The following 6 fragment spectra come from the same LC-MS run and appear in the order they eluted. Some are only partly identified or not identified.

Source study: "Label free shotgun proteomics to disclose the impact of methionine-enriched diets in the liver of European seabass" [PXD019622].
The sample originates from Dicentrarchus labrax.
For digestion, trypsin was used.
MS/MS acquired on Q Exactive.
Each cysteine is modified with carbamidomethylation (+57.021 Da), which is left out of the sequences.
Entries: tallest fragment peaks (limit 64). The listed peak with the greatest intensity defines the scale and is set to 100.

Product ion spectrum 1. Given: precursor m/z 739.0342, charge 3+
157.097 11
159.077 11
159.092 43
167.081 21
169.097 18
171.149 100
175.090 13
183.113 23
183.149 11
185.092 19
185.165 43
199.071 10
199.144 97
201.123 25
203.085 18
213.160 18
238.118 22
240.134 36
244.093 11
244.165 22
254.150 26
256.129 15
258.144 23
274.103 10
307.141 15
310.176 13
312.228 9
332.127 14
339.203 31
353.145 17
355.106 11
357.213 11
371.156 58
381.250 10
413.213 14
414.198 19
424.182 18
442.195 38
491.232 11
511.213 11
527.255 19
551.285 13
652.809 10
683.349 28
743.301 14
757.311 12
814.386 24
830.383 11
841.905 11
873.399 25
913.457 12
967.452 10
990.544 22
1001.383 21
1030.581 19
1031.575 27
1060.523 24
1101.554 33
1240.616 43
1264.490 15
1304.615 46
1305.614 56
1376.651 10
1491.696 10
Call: VVISAPSADAPM(+15.99)FVMGVNHEK, probability 0.99
PTMs: oxidation on M12 | Molecular formula: C97H155N25O30S2 | Backbone bonds with an ion: 10 of 20 | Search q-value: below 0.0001 | Order not fixed by the main ion series: S4-A5, P6-A10, P11-M12, G16-V17, H19-K21
Peak labels:
157.097 11 ?
159.077 11 ?
159.092 43 ?
167.081 21 ?
169.097 18 ?
171.149 100 a2
175.090 13 ?
183.113 23 ?
183.149 11 ?
185.092 19 ?
185.165 43 ?
199.071 10 ?
199.144 97 b2
201.123 25 ?
203.085 18 ?
213.160 18 ?
238.118 22 internal-SAP-H2O
240.134 36 ?
244.093 11 ?
244.165 22 ?
254.150 26 ?
256.129 15 internal-SAP
258.144 23 y2-H2O
274.103 10 internal-SAD
307.141 15 ?
310.176 13 ?
312.228 9 b3
332.127 14 ?
339.203 31 ?
353.145 17 ?
355.106 11 ?
357.213 11 ?
371.156 58 internal-PSAD
381.250 10 b4-H2O
413.213 14 y3
414.198 19 ?
424.182 18 ?
442.195 38 internal-PSADA
491.232 11 internal-PM(+15.99)FV
511.213 11 ?
527.255 19 y4
551.285 13 ?
652.809 10 y11 2+
683.349 28 y6
743.301 14 ?
757.311 12 ?
814.386 24 y7
830.383 11 ?
841.905 11 ?
873.399 25 y16 2+
913.457 12 y8
967.452 10 ?
990.544 22 ?
1001.383 21 ?
1030.581 19 ?
1031.575 27 ?
1060.523 24 y9
1101.554 33 ?
1240.616 43 y11-CH4SO
1264.490 15 ?
1304.615 46 y11
1305.614 56 y11 13C
1376.651 10 ?
1491.696 10 ?

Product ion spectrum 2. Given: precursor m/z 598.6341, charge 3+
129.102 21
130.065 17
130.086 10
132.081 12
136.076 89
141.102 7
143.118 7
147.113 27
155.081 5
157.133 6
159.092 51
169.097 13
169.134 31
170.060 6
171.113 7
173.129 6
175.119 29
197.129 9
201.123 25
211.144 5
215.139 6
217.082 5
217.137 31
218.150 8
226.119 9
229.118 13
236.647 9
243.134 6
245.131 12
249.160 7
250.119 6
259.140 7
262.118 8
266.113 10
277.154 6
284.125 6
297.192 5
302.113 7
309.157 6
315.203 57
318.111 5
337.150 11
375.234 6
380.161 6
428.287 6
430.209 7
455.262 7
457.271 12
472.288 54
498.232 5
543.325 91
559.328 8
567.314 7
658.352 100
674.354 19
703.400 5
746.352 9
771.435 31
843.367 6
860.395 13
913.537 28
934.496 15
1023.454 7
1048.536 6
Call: IMEGPAFNYLDAPVTR, probability 0.99
PTMs: none | Molecular formula: C81H124N20O24S | Backbone bonds with an ion: 9 of 15 | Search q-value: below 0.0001 | Order not fixed by the main ion series: I1-M2, E3-F7, V14-T15
Peak labels:
129.102 21 ?
130.065 17 ?
130.086 10 ?
132.081 12 ?
136.076 89 Y immonium
141.102 7 internal-PA-CO
143.118 7 ?
147.113 27 ?
155.081 5 internal-GP
157.133 6 ?
159.092 51 ?
169.097 13 internal-PA
169.134 31 internal-PV-CO
170.060 6 ?
171.113 7 ?
173.129 6 internal-VT-CO
175.119 29 y1
197.129 9 internal-PV
201.123 25 internal-VT
211.144 5 ?
215.139 6 ?
217.082 5 ?
217.137 31 a2
218.150 8 ?
226.119 9 internal-GPA
229.118 13 internal-LD
236.647 9 y4 2+
243.134 6 ?
245.131 12 b2
249.160 7 internal-YL-CO
250.119 6 ?
259.140 7 y2-NH3
262.118 8 internal-FN
266.113 10 internal-EGP-H2O
277.154 6 internal-YL
284.125 6 internal-EGP
297.192 5 ?
302.113 7 ?
309.157 6 ?
315.203 57 ?
318.111 5 internal-MEG
337.150 11 ?
375.234 6 y3
380.161 6 ?
428.287 6 ?
430.209 7 internal-PAFN
455.262 7 y4-NH3
457.271 12 ?
472.288 54 y4
498.232 5 ?
543.325 91 y5
559.328 8 ?
567.314 7 ?
658.352 100 y6
674.354 19 ?
703.400 5 ?
746.352 9 b7
771.435 31 y7
843.367 6 b8-NH3
860.395 13 b8
913.537 28 ?
934.496 15 y8
1023.454 7 b9
1048.536 6 y9

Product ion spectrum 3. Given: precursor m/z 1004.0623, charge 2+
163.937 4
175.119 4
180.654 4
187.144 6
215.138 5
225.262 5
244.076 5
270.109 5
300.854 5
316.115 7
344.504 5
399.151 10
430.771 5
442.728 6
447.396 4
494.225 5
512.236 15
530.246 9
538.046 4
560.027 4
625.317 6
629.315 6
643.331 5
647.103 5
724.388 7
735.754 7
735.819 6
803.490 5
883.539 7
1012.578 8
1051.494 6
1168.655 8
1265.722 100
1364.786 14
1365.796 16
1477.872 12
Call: EGETIIVPGVEGPIVTQIR, probability 0.90
PTMs: none | Molecular formula: C89H151N23O29 | Backbone bonds with an ion: 7 of 18 | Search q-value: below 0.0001 | Order not fixed by the main ion series: E1-E3, T4-I5, P8-V10, G12-I18
Peak labels:
163.937 4 ?
175.119 4 y1
180.654 4 ?
187.144 6 internal-TI-CO
215.138 5 internal-TI
225.262 5 ?
244.076 5 ?
270.109 5 ?
300.854 5 ?
316.115 7 b3
344.504 5 ?
399.151 10 b4-H2O
430.771 5 ?
442.728 6 ?
447.396 4 ?
494.225 5 ?
512.236 15 b5-H2O
530.246 9 b5
538.046 4 ?
560.027 4 ?
625.317 6 b6-H2O
629.315 6 ?
643.331 5 b6
647.103 5 ?
724.388 7 b7-H2O
735.754 7 ?
735.819 6 ?
803.490 5 ?
883.539 7 y8
1012.578 8 y9
1051.494 6 ?
1168.655 8 ?
1265.722 100 y12
1364.786 14 y13
1365.796 16 y13 13C
1477.872 12 y14

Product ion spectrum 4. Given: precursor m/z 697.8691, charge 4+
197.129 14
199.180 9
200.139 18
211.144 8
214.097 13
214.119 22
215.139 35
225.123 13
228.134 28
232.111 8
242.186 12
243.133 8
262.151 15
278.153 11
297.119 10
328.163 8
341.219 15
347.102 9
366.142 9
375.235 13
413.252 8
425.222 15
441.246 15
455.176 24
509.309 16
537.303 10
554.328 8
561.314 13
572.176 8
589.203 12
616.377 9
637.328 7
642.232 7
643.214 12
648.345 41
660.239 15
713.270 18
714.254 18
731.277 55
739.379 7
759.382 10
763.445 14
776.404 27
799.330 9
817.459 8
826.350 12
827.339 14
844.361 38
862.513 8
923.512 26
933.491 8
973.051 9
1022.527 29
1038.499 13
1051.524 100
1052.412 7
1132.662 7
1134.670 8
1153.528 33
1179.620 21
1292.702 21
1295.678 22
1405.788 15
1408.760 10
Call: QGQCDAALVGGVNLLLKPNTSVQFMK, probability 0.90
PTMs: only the fixed ones | Molecular formula: C121H202N34O37S2 | Backbone bonds with an ion: 12 of 25 | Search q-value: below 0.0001 | Order not fixed by the main ion series: Q1-D5, G10-L14, P18-T20, S21-Q23, M25-K26
Peak labels:
197.129 14 ?
199.180 9 ?
200.139 18 internal-NL-CO
211.144 8 ?
214.097 13 ?
214.119 22 internal-VN
215.139 35 ?
225.123 13 ?
228.134 28 internal-NL
232.111 8 ?
242.186 12 internal-LK
243.133 8 ?
262.151 15 ?
278.153 11 y2
297.119 10 b3-NH3
328.163 8 internal-GGVN
341.219 15 internal-NLL
347.102 9 internal-CDA
366.142 9 ?
375.235 13 ?
413.252 8 ?
425.222 15 y3
441.246 15 internal-KPNT
455.176 24 ?
509.309 16 ?
537.303 10 ?
554.328 8 ?
561.314 13 ?
572.176 8 b5-NH3
589.203 12 b5
616.377 9 ?
637.328 7 ?
642.232 7 b6-H2O
643.214 12 b6-NH3
648.345 41 ?
660.239 15 b6
713.270 18 b7-H2O
714.254 18 b7-NH3
731.277 55 b7
739.379 7 y6
759.382 10 ?
763.445 14 ?
776.404 27 ?
799.330 9 ?
817.459 8 ?
826.350 12 b8-H2O
827.339 14 b8-NH3
844.361 38 b8
862.513 8 ?
923.512 26 y17 2+
933.491 8 ?
973.051 9 y18 2+
1022.527 29 ?
1038.499 13 ?
1051.524 100 y9
1052.412 7 ?
1132.662 7 ?
1134.670 8 ?
1153.528 33 ?
1179.620 21 y10
1292.702 21 y11
1295.678 22 ?
1405.788 15 y12
1408.760 10 ?

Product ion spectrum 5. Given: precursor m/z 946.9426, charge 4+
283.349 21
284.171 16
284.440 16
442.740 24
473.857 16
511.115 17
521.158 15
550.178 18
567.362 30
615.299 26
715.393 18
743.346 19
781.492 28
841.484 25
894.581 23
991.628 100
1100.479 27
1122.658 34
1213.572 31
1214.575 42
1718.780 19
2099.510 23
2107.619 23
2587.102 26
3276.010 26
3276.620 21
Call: KEEDIGAGDQGLM(+15.99)FGYATDETEECMPLTIVLAHK, probability 0.75 / KEEDIGAGDQGLMFGYATDETEECM(+15.99)PLTIVLAHK, probability 0.15
Positional isomers that this scan does not fully resolve.
Peak labels for the leading candidate:
283.349 21 ?
284.171 16 y2
284.440 16 ?
442.740 24 ?
473.857 16 ?
511.115 17 ?
521.158 15 ?
550.178 18 ?
567.362 30 y5
615.299 26 b5
715.393 18 ?
743.346 19 b7
781.492 28 y7
841.484 25 ?
894.581 23 y8
991.628 100 y9
1100.479 27 b11
1122.658 34 y10
1213.572 31 b12
1214.575 42 b12 13C
1718.780 19 ?
2099.510 23 ?
2107.619 23 ?
2587.102 26 ?
3276.010 26 ?
3276.620 21 ?

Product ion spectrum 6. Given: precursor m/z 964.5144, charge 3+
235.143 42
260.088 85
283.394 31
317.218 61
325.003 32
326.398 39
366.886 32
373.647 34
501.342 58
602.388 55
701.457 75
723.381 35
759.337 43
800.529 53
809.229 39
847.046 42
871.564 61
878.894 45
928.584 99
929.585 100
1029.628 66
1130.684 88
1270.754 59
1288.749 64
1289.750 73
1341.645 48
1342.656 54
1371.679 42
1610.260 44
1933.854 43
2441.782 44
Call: SGDAPMTVNQLGVAYVSATTGAVVTALGLK, probability 0.90
PTMs: none | Molecular formula: C126H211N33O42S | Backbone bonds with an ion: 13 of 29 | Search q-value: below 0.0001 | Order not fixed by the main ion series: S1-D3, A4-V8, N9-A14, Y15-V16, S17-A18, A26-L27, G28-K30
Peak labels:
235.143 42 ?
260.088 85 b3
283.394 31 ?
317.218 61 y3
325.003 32 ?
326.398 39 ?
366.886 32 ?
373.647 34 ?
501.342 58 y5
602.388 55 y6
701.457 75 y7
723.381 35 ?
759.337 43 b8
800.529 53 y8
809.229 39 ?
847.046 42 ?
871.564 61 y9
878.894 45 ?
928.584 99 y10
929.585 100 y10 13C
1029.628 66 y11
1130.684 88 y12
1270.754 59 ?
1288.749 64 y14
1289.750 73 y14 13C
1341.645 48 b14
1342.656 54 b14 13C
1371.679 42 ?
1610.260 44 ?
1933.854 43 ?
2441.782 44 ?